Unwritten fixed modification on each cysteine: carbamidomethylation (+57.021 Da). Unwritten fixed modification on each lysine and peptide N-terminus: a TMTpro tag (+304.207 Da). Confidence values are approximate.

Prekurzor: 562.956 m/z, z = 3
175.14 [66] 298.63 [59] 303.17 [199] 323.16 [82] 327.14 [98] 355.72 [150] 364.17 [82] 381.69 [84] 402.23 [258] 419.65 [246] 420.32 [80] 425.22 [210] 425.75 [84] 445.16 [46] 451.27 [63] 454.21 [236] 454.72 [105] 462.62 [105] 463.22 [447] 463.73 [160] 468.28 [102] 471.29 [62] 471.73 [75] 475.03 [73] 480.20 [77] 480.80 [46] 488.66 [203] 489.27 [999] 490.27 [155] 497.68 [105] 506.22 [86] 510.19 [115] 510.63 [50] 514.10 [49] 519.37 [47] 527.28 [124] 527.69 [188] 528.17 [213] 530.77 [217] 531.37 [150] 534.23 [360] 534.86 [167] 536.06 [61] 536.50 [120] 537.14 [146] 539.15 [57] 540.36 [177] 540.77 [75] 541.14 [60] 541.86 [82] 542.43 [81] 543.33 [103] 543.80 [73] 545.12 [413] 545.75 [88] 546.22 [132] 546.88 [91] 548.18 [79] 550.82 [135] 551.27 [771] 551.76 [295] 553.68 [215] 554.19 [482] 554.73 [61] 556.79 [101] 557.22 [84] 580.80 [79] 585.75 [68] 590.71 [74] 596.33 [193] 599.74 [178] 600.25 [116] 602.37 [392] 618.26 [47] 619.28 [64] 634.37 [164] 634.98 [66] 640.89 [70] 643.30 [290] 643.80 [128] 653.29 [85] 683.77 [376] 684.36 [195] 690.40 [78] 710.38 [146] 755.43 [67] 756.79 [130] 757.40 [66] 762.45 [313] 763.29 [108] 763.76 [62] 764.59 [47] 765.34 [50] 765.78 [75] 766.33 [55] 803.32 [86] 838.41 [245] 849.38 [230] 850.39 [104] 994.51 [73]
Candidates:
1. YQGGQSCISVQR (confident, 99%)
Modified residues: only the fixed ones; Formula: C64[13C]7H116N20[15N]2O23S; Theoretical neutral mass: 1685.8480 Da; Explained intensity: 39%; Backbone bonds with an ion: 11 of 11; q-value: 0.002
Peak labels: 175.14 is y1+ | 303.17 is y2+ | 381.69 is y6++ | 402.23 is y3+ | 425.22 is y7++ | 463.22 is b6++ | 468.28 is b1+ | 471.29 is y4-H2O+ | 489.27 is y4+ | 490.27 is y4+ M+1 | 534.23 is b7-H2O++ | 543.33 is b7++ | 557.22 is p-H2O+++ | 596.33 is b2+ | 599.74 is b8++ | 602.37 is y5+ | 643.30 is b9++ | 653.29 is b3+ | 683.77 is b10-H2O++ | 710.38 is b4+ | 756.79 is b11++ | 762.45 is y6+ | 763.29 is y6+ M+1 | 838.41 is b5+ | 849.38 is y7+ | 850.39 is y7+ M+1

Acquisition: The sample was taken from Streptomyces formicae. Sample details: material: whole-cell biomass; medium: SFM agar; time: 5 days growth. Enzyme: trypsin. The fragmentation method was CID, and the measurements were made on Orbitrap Eclipse. The fragment scans are low resolution (about ±0.5 m/z).